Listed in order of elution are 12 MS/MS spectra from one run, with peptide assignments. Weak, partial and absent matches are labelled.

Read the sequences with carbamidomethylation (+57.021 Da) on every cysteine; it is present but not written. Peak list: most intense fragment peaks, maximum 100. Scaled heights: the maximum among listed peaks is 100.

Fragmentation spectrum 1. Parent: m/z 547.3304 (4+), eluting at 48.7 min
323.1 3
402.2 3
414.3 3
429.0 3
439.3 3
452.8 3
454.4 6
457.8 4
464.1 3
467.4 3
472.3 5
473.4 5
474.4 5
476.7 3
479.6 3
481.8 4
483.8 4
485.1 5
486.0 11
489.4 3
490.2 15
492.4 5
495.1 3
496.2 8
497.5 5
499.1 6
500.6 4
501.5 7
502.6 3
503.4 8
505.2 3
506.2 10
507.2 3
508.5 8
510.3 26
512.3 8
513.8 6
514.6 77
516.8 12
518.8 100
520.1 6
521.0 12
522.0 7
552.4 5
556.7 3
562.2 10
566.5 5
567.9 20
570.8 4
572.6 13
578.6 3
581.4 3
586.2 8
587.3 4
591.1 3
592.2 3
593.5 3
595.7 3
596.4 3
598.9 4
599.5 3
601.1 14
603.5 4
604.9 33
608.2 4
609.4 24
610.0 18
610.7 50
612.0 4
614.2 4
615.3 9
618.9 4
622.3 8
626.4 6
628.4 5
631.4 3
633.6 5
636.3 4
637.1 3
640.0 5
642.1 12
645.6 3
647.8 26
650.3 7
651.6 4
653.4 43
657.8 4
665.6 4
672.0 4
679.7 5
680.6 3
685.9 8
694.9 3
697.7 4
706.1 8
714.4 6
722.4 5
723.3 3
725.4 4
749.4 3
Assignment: DNKKTRIIPRHLQLAIRN
Assignment confidence: 0.99
Lower-ranked matches: none found
Assignments:
mz,ion
567.9,y14³⁺
609.4,y10²⁺
610.7,y15³⁺
653.4,y16³⁺

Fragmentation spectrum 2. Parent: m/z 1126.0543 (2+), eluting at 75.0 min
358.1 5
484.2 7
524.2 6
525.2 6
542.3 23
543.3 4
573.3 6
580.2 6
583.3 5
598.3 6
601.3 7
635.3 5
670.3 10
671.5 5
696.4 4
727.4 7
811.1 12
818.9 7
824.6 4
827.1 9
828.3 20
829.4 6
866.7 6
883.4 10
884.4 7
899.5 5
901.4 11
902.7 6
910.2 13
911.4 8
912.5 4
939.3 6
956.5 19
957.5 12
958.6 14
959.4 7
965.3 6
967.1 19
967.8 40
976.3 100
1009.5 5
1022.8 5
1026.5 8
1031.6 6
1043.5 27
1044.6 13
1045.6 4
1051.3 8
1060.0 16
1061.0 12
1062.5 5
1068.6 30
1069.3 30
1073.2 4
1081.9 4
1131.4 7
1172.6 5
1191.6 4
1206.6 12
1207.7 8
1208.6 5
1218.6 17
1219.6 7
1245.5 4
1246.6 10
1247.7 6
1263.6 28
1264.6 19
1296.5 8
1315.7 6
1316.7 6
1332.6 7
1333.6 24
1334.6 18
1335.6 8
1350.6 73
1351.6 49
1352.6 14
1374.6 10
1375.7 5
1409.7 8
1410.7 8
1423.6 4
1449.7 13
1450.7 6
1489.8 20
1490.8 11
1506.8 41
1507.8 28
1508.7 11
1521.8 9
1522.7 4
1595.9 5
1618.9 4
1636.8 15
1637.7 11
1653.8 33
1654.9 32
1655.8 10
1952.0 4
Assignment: DGQPSIFGVSGYSGAGTKPSPKN
Assignment confidence: 0.99
Lower-ranked matches: none found
Assignments:
mz,ion
358.1,y3
524.2,y5-H2O
542.3,y5
543.3,y5 M+1
580.2,b6-H2O
598.3,b6
670.3,y6
671.5,y6 M+1
727.4,b7-H2O
883.4,b9-H2O
899.5,y9
901.4,b9
956.5,y10
957.5,y10 M+1
967.1,y20-H2O²⁺
976.3,y20²⁺
1026.5,y11-NH3
1043.5,y11
1044.6,y11 M+1
1068.6,y22²⁺
1191.6,b12-NH3
1206.6,y12
1207.7,y12 M+1
1246.6,y13-NH3
1247.7,y13-NH3 M+1
1263.6,y13
1264.6,y13 M+1
1332.6,y14-H2O
1333.6,y14-NH3
1350.6,y14
1351.6,y14 M+1
1352.6,b14
1423.6,b15
1449.7,y15
1450.7,y15 M+1
1489.8,y16-NH3
1490.8,y16-NH3 M+1
1506.8,y16
1507.8,y16 M+1
1636.8,y17-NH3
1637.7,y17-NH3 M+1
1653.8,y17
1654.9,y17 M+1

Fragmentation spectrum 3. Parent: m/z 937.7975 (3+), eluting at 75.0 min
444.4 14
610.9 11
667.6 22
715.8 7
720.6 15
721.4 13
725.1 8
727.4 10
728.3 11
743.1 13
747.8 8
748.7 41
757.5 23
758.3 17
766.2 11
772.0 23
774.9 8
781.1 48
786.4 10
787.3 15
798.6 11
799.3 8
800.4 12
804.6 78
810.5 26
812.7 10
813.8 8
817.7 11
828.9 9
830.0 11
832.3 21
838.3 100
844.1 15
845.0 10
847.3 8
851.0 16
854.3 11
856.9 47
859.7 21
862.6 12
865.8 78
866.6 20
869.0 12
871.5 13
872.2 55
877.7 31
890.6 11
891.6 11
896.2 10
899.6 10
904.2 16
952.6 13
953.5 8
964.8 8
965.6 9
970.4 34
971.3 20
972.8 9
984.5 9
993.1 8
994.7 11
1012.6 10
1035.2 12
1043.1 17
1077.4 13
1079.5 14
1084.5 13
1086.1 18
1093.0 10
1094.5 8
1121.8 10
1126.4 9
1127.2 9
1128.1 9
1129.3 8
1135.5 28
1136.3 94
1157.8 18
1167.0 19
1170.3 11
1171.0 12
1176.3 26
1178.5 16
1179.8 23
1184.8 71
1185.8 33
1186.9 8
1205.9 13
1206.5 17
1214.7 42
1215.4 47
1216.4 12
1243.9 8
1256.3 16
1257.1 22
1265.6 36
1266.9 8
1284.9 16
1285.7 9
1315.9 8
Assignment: DKSLPADKDIHINWTGHGGNISATTY
Assignment confidence: 0.99
Lower-ranked matches: none found
Assignments:
mz,ion
610.9,b11²⁺
667.6,b12²⁺
727.4,b7
817.7,b14²⁺
856.9,y24³⁺
877.7,b25³⁺
970.4,b9
971.3,b9 M+1
1043.1,y19²⁺
1077.4,y11
1136.3,y21²⁺
1178.5,y12
1184.8,y22²⁺
1214.7,b23²⁺
1284.9,y24²⁺
1315.9,b25²⁺

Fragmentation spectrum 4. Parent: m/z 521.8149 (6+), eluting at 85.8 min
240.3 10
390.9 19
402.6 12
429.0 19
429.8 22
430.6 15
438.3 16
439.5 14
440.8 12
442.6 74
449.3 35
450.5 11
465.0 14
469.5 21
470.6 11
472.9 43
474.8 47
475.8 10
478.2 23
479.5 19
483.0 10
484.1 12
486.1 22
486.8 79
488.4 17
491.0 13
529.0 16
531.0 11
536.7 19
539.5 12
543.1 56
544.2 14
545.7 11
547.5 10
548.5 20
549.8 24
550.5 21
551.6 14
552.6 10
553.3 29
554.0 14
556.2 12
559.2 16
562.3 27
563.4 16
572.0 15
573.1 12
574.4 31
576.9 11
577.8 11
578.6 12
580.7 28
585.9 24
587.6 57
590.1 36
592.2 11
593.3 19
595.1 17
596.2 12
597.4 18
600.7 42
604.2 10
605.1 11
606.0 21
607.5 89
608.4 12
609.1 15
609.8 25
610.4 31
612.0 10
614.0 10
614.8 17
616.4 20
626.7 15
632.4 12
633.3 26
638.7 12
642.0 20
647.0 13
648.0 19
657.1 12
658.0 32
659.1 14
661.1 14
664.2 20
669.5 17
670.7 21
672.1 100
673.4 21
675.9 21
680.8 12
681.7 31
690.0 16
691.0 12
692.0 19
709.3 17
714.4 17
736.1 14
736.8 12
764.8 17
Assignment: DRIVRAFLIEEQKIVKQKLKQLSSQK
Assignment confidence: 0.99
Lower-ranked matches: none found
Assignments:
mz,ion
449.3,y4
543.1,b9²⁺
562.3,y5
607.5,b10²⁺
672.1,b11²⁺
681.7,y17³⁺

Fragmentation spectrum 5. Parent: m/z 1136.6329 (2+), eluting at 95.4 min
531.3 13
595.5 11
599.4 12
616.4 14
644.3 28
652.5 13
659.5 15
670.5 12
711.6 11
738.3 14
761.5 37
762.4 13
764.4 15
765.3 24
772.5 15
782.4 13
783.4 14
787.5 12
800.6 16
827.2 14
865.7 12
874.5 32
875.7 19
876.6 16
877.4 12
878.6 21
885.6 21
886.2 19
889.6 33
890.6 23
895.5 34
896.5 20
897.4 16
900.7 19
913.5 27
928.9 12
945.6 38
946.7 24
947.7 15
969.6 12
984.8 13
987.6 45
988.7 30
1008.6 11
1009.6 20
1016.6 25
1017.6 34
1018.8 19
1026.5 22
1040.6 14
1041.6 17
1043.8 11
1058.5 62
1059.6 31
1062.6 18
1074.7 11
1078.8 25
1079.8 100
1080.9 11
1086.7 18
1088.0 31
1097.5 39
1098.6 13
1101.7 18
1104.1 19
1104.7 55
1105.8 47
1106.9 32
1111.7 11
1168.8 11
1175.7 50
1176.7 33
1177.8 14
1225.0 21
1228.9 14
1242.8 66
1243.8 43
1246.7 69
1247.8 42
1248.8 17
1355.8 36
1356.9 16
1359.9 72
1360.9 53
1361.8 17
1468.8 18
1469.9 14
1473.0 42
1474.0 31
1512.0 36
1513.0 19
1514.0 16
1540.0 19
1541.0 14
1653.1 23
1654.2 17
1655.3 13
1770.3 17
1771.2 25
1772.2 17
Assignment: DATTNPSLILAASKKPQYAALV
Assignment confidence: 0.99
Lower-ranked matches: none found
Assignments:
mz,ion
761.5,y7
762.4,y7 M+1
772.5,a8
782.4,b8-H2O
783.4,b8-NH3
800.6,b8
885.6,y17²⁺ or a9
889.6,y8
890.6,y8 M+1
895.5,b9-H2O
913.5,b9
1008.6,b10-H2O
1009.6,b10-NH3
1017.6,y9
1018.8,y9 M+1
1026.5,b10
1043.8,y20²⁺
1086.7,y10-H2O
1104.7,y10
1105.8,y10 M+1
1168.8,b12
1175.7,y11
1176.7,y11 M+1
1246.7,y12
1247.8,y12 M+1
1359.9,y13
1360.9,y13 M+1
1473.0,y14
1474.0,y14 M+1
1512.0,b15
1513.0,b15 M+1

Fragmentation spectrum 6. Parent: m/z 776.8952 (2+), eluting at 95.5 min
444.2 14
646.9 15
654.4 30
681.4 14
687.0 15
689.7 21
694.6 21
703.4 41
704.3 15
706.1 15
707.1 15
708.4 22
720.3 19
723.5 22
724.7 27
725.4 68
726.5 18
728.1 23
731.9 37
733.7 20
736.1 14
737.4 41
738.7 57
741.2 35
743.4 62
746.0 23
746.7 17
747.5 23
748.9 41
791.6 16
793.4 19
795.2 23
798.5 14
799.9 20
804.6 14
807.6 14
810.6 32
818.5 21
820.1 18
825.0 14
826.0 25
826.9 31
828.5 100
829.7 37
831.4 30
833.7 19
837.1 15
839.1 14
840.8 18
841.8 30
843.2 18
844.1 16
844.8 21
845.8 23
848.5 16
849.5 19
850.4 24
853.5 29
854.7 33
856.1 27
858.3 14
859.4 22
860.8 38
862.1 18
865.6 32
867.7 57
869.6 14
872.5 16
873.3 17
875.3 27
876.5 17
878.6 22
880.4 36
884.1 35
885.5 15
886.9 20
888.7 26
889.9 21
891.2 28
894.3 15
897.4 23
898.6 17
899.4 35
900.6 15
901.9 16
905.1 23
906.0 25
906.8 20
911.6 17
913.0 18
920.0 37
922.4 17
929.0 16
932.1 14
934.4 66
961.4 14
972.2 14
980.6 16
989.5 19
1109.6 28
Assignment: DVNDPLAPKLNDIE
Assignment confidence: 0.90
Lower-ranked matches: none found
Assignments:
mz,ion
444.2,b4
654.4,b6
725.4,b7
726.5,b7 M+1
828.5,y7
899.4,y8
1109.6,y10

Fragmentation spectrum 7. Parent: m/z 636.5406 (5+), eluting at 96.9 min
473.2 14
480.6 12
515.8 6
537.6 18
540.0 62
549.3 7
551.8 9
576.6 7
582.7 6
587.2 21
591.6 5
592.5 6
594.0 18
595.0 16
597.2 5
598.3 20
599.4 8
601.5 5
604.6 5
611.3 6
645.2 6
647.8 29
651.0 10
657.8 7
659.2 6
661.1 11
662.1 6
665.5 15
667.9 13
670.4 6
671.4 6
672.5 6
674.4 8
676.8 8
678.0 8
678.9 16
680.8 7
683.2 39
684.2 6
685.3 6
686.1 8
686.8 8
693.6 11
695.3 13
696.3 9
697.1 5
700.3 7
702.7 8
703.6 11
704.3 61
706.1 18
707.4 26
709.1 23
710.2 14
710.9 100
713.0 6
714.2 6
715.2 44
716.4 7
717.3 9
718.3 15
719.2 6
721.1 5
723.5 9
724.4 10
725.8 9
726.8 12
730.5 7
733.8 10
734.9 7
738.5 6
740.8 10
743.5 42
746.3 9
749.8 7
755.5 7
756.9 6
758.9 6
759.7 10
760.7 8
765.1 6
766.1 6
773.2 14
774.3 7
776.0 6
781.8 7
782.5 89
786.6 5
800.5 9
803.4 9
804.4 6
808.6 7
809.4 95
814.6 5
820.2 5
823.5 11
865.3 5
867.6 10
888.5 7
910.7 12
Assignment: DPSYKQQILIFTQPLIGNYGVPDCKKR
Assignment confidence: 0.75
Lower-ranked matches: none found
Assignments:
mz,ion
540.0,y14³⁺
594.0,b10²⁺
803.4,y6

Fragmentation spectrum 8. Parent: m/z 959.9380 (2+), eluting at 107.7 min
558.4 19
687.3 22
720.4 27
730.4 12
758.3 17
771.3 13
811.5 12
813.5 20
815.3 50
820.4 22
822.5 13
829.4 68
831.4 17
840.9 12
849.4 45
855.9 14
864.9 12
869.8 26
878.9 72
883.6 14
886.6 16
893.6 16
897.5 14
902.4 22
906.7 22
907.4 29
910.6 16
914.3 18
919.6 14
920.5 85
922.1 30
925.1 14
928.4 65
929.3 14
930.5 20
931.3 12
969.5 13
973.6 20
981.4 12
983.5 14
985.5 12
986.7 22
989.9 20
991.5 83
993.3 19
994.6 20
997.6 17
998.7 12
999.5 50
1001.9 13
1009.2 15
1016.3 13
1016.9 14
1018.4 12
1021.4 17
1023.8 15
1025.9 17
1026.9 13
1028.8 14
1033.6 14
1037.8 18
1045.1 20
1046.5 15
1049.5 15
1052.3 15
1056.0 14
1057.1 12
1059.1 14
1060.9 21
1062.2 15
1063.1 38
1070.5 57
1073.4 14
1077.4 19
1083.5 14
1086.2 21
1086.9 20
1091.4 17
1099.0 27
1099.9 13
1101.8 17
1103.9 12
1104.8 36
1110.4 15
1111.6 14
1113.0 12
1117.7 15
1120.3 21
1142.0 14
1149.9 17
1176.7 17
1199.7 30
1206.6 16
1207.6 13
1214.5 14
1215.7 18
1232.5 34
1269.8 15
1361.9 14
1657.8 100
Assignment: DDVDLEQIAAETHGYVGS
Assignment confidence: 0.99
Lower-ranked matches: none found
Assignments:
mz,ion
558.4,b5
687.3,b6
720.4,y7
815.3,b7
829.4,b15²⁺
849.4,y8
878.9,b16²⁺
902.4,y17²⁺ or y9-H2O
910.6,b8-H2O
920.5,y9
928.4,b8
929.3,b8 M+1
981.4,b9-H2O
991.5,y10
999.5,b9
1070.5,b10
1104.8,y11
1199.7,b11
1232.5,y12
1657.8,b15

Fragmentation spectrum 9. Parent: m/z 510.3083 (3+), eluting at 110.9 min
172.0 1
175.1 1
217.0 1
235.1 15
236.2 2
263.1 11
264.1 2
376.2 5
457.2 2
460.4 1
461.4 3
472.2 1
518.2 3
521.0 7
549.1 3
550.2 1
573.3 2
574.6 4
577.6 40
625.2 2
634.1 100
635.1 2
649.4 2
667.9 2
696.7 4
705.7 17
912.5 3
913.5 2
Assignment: DFLLKPELLRAIT
Assignment confidence: 0.99
Lower-ranked matches: none found
Assignments:
mz,ion
235.1,a2
263.1,b2
376.2,b3
457.2,y8²⁺
521.0,y9²⁺
577.6,y10²⁺
634.1,y11²⁺
649.4,b11²⁺
705.7,b12²⁺
912.5,y8
913.5,y8 M+1

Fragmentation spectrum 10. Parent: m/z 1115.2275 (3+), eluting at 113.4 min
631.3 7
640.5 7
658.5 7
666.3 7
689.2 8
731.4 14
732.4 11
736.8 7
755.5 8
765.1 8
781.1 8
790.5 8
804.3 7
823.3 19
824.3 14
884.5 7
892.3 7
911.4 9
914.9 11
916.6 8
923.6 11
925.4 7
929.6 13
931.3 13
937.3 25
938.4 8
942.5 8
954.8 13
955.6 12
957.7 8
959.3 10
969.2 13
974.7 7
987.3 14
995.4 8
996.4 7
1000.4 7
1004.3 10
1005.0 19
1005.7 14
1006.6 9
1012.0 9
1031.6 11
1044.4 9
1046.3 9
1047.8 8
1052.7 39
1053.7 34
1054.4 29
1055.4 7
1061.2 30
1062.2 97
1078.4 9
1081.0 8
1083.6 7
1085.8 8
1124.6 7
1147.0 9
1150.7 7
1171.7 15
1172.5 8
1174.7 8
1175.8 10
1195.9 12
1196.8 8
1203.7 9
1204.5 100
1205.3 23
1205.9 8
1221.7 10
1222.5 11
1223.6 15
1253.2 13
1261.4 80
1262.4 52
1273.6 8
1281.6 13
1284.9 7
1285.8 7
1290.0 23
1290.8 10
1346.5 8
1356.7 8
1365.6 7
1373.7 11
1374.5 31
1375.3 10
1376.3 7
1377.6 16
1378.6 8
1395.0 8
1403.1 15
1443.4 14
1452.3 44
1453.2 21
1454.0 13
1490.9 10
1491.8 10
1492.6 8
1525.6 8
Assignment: DCGPKSSAKFAEVITTSKTIVWNGPAGVFEF
Assignment confidence: 0.90
Lower-ranked matches: none found
Assignments:
mz,ion
823.3,y8
931.3,b9
937.3,y9
938.4,y9 M+1
954.8,b18²⁺
1005.0,b19²⁺
1052.7,b20-H2O²⁺
1078.4,b10
1204.5,b22²⁺
1222.5,y11
1261.4,b23²⁺
1373.7,b26²⁺
1377.6,b13
1378.6,b13 M+1
1490.9,b14
1491.8,b14 M+1

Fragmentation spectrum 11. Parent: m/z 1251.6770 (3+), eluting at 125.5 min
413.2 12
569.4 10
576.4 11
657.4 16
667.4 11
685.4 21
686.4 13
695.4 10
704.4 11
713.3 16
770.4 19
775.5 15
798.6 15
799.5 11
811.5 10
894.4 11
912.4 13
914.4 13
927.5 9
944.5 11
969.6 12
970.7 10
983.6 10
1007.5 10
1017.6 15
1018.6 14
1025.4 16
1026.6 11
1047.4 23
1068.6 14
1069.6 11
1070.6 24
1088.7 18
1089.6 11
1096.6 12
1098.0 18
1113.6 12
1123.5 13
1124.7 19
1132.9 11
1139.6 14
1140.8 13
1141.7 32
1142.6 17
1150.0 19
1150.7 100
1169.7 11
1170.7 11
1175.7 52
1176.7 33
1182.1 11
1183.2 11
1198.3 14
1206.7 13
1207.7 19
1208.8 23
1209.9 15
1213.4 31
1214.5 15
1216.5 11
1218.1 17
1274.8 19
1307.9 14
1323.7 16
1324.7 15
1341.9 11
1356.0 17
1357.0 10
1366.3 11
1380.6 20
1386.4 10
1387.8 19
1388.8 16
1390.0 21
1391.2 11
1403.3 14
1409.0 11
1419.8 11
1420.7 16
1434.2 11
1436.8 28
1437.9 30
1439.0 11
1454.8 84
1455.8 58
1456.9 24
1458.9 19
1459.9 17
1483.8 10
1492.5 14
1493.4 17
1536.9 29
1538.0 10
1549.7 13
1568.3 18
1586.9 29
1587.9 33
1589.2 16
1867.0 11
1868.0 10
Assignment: DILGEEIGSKVVTIPAEDGSGVGAALVSALEAKGKALTS
Assignment confidence: 0.99
Lower-ranked matches: none found
Assignments:
mz,ion
576.4,y6
657.4,b6
704.4,y7
770.4,b7
775.5,y8
914.4,b9
1017.6,y10
1070.6,y11-H2O
1088.7,y11
1089.6,y11 M+1
1141.7,b11
1142.6,b11 M+1
1175.7,y12
1176.7,y12 M+1
1206.7,y26²⁺
1213.4,y38³⁺
1274.8,y13
1323.7,b13-H2O
1341.9,b13
1387.8,y14
1388.8,y14 M+1
1436.8,b14-H2O
1437.9,b14-NH3
1439.0,b14-NH3 M+1
1454.8,b14
1455.8,b14 M+1
1458.9,y15
1459.9,y15 M+1
1492.5,y32²⁺
1586.9,y17
1587.9,y17 M+1
1867.0,b18
1868.0,b18 M+1

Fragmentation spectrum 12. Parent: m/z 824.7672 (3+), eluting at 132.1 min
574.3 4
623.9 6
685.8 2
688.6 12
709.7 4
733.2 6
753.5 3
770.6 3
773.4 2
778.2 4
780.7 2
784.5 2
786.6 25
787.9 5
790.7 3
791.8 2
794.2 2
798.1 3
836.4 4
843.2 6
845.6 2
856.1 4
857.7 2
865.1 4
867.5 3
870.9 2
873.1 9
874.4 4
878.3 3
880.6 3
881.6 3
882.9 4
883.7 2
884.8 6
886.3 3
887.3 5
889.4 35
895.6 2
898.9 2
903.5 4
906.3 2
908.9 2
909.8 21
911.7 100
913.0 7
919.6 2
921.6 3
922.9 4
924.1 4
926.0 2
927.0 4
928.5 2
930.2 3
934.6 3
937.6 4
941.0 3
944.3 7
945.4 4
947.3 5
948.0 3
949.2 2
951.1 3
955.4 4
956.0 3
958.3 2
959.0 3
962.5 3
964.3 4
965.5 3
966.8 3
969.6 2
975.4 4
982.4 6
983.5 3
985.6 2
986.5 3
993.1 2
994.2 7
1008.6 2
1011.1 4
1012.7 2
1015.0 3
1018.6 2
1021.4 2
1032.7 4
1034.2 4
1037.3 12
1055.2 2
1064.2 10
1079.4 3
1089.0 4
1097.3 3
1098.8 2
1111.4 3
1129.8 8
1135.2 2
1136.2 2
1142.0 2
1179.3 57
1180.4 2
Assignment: DTFGPKVAAFLVEPIQGEAGVMVP
Assignment confidence: 0.98
Lower-ranked matches: none found
Assignments:
mz,ion
688.6,b13²⁺
1064.2,b21²⁺
1179.3,y23²⁺ or b23²⁺

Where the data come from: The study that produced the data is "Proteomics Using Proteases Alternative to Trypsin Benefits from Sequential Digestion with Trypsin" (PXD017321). Sample organism: Schizosaccharomyces pombe OY26. Cells lysed in RIPA with protease inhibitors, short in-gel run on 4-12% Bis-Tris gel, reduction/alkylation, in-gel digestion (AspN or GluC, 16 h), C18 StageTip desalting; nanoLC C18 110 min gradient, Orbitrap Elite, top-20 CID in ion trap. Sample details: strain: oy26; material: whole cell lysate; extract: in-gel digest with AspN. Protein digestion was performed with Asp-N. Instrument and fragmentation method: LTQ Orbitrap Elite, CID. Low-resolution MS/MS; allow 0.5 m/z on fragment masses.